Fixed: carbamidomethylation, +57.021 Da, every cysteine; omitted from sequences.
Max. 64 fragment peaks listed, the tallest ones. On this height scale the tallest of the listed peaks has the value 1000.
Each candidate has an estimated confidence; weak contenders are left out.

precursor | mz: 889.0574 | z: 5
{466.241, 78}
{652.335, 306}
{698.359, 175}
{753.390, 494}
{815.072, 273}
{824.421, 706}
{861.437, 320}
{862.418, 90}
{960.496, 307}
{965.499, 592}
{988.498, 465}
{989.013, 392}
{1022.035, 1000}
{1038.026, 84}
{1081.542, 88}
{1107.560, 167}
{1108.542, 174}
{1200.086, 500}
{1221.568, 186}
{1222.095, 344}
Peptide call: NHFKPSTTLDKPYVMLGIPMVVAQTDEKAEYLATSVYQR
Confidence: 60%
Annotation: b(18) 2+ at 1022.035, y(7) at 824.421, b(17) 2+ at 965.499, y(21) 2+ at 1200.086, y(6) at 753.390, y(5) at 652.335, y(3) at 466.241

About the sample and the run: Taxonomy: Pseudomonas putida KT2440. Sample details: strain: PaW85 (KT2440 isogenic); material: whole cells; genotype: truA deletion; medium: M9 glucose + casamino acids; time: mid-log phase. Proteolysis: trypsin. MS/MS acquired on LTQ Orbitrap XL.